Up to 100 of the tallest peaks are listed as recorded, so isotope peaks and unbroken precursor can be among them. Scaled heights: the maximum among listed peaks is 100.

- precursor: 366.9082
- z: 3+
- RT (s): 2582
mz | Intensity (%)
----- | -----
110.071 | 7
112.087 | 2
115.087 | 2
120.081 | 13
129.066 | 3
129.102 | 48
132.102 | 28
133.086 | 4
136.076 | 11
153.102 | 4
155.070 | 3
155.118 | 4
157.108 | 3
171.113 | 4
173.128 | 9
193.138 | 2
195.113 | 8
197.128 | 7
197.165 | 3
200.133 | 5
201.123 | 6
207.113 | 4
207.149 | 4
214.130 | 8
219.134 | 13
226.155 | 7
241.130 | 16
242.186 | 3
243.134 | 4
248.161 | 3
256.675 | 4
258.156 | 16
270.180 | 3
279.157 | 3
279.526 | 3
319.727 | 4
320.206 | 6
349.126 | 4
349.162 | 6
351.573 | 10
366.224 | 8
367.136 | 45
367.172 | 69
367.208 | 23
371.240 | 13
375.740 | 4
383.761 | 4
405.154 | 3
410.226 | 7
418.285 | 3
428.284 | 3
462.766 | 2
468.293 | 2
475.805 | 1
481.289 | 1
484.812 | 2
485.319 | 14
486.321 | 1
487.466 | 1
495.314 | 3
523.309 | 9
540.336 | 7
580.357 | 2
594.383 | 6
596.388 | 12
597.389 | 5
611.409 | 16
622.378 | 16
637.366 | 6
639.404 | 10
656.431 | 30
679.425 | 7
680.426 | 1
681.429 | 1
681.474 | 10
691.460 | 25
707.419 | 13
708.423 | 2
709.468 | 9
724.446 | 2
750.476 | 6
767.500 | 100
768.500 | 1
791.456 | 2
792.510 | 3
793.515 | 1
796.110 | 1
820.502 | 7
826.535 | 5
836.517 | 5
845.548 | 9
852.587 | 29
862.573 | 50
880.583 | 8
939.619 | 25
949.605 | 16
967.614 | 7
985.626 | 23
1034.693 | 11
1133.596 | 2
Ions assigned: 132.102 y1 | 219.134 y2 | 157.108 b2^2 | 214.130 b3^2 | 540.336 b4 | 639.404 b5 | 320.206 b5^2 | 767.500 b6 | 880.583 b7 | 967.614 b8 | 201.123 y2-H2O | 410.226 b3-NH3 | 523.309 b4-NH3 | 622.378 b5-NH3 | 750.476 b6-NH3 | 375.740 b6-NH3^2 | 862.573 b7-H2O | 949.605 b8-H2O | 611.409 a5 | 852.587 a7 | 939.619 a8 | 428.284 int(VKLS) | 112.087 Imm-R-NH3 | 768.500 b6 iso1
Proposed sequence: RRNIVKLSL (confidence 99%)
Elemental formula: C48H91N17O12 | Error: -0.5 ppm | Explained intensity: 38% | Protein: Transmembrane protein 87A (TMEM87A, Q8NBN3) | Protein positions: 392-400 | Precursor neutral mass: 1097.703 Da | Order not shown by the fragments: none

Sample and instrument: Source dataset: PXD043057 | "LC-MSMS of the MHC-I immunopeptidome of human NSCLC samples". The sample comes from Homo sapiens. Experimental condition: material: lung tumor tissue; clinical group: non-small cell lung carcinoma; extract: MHC class I immunoprecipitation (W6/32), eluted peptides. The analysis was done without digesting the sample with a protease. These spectra were measured on orbitrap.